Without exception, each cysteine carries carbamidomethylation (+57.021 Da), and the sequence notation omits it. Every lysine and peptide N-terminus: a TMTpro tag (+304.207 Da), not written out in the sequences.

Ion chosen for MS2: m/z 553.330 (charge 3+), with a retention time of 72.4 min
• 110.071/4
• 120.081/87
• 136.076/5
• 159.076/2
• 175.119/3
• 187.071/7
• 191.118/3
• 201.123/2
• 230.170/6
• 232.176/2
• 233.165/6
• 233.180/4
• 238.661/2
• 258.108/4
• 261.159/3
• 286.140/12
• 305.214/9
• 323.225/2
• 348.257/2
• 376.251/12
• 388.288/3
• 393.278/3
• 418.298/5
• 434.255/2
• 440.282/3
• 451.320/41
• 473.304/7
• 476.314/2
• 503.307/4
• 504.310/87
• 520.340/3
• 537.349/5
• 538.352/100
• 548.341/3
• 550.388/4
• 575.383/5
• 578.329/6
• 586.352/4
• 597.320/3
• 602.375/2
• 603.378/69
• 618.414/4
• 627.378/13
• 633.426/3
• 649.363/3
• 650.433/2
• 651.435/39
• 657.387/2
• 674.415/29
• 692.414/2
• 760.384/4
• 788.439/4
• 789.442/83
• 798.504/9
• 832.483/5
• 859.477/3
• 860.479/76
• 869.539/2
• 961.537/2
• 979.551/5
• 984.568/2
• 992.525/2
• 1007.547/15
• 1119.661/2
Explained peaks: 451.32 (y1 +K); 538.35 (y2 +S); 651.44 (y3 +L); 798.50 (y4 +F); 869.54 (y5 +A); 984.57 (y6 +D); 376.25 (b1 +A); 504.31 (b2 +Q); 603.38 (b3 +V); 674.42 (b4 +A); 789.44 (b5 +D); 860.48 (b6 +A); 1007.55 (b7 +F); 520.34 (y2-H2O); 633.43 (y3-H2O); 586.35 (b3-NH3); 657.39 (b4-NH3); 348.26 (a1); 476.31 (a2); 575.38 (a3); 832.48 (a6); 979.55 (a7); 159.08 (AD-CO internal); 187.07 (AD internal); 201.12 (LS internal); 233.17 (FL-CO internal); 258.11 (ADA internal); 261.16 (FL internal); 286.14 (VAD internal); 120.08 (imm. F); 305.21 (cleaved tag)
Peptide: AQVADAFLSK [near certain]
Bond coverage: 9 of 9 | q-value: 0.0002 | Observed mass: 1656.968 Da | Order taken from the database: none

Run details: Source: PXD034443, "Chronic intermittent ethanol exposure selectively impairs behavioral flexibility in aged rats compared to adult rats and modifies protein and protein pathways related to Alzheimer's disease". The biological material was derived from Rattus norvegicus. Sample details: material: hippocampus; time: aged (70 weeks old at start); tmt mix: ethanol gavage and water gavage rats; fraction: 10. Enzyme used for proteolysis: trypsin. MS instrument: Q Exactive HF.